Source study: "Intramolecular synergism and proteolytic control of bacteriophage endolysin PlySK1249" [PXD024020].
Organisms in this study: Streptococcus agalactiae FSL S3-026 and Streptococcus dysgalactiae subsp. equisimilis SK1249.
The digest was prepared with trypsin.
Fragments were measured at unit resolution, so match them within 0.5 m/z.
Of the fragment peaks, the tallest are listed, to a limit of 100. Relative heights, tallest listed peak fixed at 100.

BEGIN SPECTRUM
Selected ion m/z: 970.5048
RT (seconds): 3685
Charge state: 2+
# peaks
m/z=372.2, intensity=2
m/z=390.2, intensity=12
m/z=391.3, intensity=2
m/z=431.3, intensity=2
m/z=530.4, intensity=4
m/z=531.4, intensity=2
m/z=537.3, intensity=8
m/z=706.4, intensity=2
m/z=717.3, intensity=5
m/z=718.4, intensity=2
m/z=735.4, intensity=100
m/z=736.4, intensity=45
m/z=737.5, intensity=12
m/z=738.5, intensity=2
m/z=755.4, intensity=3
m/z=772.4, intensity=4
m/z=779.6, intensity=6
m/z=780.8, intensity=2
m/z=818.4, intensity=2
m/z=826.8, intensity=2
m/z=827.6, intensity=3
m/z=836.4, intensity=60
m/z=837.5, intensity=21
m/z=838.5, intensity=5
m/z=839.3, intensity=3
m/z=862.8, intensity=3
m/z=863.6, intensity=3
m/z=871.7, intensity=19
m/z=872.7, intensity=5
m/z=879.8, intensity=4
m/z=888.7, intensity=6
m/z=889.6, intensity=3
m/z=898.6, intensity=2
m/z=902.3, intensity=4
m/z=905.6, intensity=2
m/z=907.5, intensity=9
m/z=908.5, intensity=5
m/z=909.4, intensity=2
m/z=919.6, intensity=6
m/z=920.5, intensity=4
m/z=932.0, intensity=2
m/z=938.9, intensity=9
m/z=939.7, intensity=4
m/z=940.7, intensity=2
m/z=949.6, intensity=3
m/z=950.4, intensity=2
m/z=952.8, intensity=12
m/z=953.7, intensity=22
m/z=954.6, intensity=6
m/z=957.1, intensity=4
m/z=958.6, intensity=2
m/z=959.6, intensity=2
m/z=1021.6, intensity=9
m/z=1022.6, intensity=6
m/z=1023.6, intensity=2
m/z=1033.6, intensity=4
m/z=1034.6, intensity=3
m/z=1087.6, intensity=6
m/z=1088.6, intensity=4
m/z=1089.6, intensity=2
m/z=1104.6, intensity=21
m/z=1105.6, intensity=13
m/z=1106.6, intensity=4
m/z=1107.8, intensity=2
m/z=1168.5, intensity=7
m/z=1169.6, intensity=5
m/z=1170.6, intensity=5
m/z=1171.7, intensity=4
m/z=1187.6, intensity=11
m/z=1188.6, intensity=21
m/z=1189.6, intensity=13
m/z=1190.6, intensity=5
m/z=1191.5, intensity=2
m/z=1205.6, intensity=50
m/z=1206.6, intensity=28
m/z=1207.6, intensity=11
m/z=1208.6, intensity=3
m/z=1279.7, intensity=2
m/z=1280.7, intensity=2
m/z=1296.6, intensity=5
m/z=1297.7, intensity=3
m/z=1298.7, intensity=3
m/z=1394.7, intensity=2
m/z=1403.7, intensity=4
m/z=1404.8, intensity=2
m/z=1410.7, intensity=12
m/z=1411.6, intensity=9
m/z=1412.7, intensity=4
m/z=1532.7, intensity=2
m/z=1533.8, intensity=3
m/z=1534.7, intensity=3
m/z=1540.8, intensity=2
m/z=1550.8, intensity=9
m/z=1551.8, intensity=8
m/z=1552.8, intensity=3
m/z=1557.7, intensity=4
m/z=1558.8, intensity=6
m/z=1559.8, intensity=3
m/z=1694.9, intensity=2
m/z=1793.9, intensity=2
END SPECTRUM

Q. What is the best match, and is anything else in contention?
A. VVALFNQM(ox)NATPTFGSVK
Probability correct: 0.99

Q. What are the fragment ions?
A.
- y_7, 735.4
- y_8, 836.4
- b_11, 1205.6
- y_7 isotope, 736.4
- b_11 isotope, 1206.6
- b_11-NH3, 1188.6
- b_10, 1104.6
- y_8 isotope, 837.5
- y_16++, 871.7
- b_11-NH3 isotope, 1189.6
- b_10 isotope, 1105.6
- y_4, 390.2
- y_13, 1410.7
- b_11-H2O, 1187.6
- y_10, 1021.6
- y_13 isotope, 1411.6
- y_9, 907.5
- b_14, 1550.8
- b_14 isotope, 1551.8
- y_5, 537.3
- y_11, 1168.5
- b_10-NH3, 1087.6
- b_8, 919.6
- y_10 isotope, 1022.6
- y_12, 1296.6
- y_9 isotope, 908.5
- y_7-H2O, 717.3
- y_11 isotope, 1169.6
- b_9, 1033.6
- b_10-NH3 isotope, 1088.6
- y_14, 1557.7
- b_7, 772.4
- b_5, 530.4
- b_8 isotope, 920.5
- b_13, 1403.7
- b_14-NH3, 1533.8
- b_7-NH3, 755.4
- y_12 isotope, 1297.7
- b_9 isotope, 1034.6
- b_14-NH3 isotope, 1534.7
- b_16, 1694.9
- y_4 isotope, 391.3
- b_17, 1793.9
- b_13 isotope, 1404.8
- b_14-H2O, 1532.7
- b_5 isotope, 531.4
- y_4-H2O, 372.2

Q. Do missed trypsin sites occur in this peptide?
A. No site was missed.

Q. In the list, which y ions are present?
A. y4, y5, y7, y8, y9, y10, y11, y12, y13, y14 and y16.